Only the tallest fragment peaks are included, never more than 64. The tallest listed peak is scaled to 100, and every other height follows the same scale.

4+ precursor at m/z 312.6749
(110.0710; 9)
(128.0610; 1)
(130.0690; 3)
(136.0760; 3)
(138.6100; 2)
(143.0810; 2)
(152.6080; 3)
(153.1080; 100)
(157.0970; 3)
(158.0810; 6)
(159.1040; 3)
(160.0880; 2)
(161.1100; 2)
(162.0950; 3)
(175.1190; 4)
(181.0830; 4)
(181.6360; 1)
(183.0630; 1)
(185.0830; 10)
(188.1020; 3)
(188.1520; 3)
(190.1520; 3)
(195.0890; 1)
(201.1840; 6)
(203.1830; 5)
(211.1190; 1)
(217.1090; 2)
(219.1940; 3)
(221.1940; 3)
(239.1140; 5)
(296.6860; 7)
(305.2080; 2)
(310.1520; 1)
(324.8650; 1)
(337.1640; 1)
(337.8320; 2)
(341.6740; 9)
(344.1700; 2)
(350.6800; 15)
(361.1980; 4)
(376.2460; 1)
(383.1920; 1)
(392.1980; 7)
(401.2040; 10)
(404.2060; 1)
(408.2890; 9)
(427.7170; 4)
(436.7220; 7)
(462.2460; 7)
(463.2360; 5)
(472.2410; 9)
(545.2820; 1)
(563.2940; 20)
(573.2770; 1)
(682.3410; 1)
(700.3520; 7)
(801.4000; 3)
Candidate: [+304.2054]-AATHTTWR
Confidence: high
Modified residues: an iTRAQ 8-plex tag on the N-terminus
Formula: C48[13C]7H86N17[15N]O15
Precursor error: -1.6 ppm
Matched intensity: 33%
Bond coverage: 7 of 7
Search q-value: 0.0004
From protein: Uncharacterized protein (PTTT1_LOCUS42835, A0A8J9X8H9)
Taxon: Phaeodactylum tricornutum
Precursor neutral mass: 1246.670 Da
Stretches of unproven order: none
Identified fragments: [(563.2940, "y4"), (350.6800, "y5 2+"), (401.2040, "y6 2+"), (110.0710, "imm(H)"), (341.6740, "y5-H2O 2+"), (436.7220, "y7 2+"), (700.3520, "y5"), (462.2460, "y3"), (392.1980, "y6-H2O 2+"), (361.1980, "y2"), (427.7170, "y7-H2O 2+"), (175.1190, "y1"), (801.4000, "y6"), (344.1700, "y2-NH3"), (545.2820, "y4-H2O"), (376.2460, "b1"), (310.1520, "int(ATH)"), (682.3410, "y5-H2O")]

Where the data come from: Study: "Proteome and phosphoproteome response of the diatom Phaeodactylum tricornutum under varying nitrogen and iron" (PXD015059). Source species: Phaeodactylum tricornutum. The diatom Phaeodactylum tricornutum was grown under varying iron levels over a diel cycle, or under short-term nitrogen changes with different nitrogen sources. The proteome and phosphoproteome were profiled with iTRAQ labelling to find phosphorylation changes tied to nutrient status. Recorded for this sample: material: cells. Proteolysis: trypsin. For these measurements the instrument was LTQ Orbitrap Velos.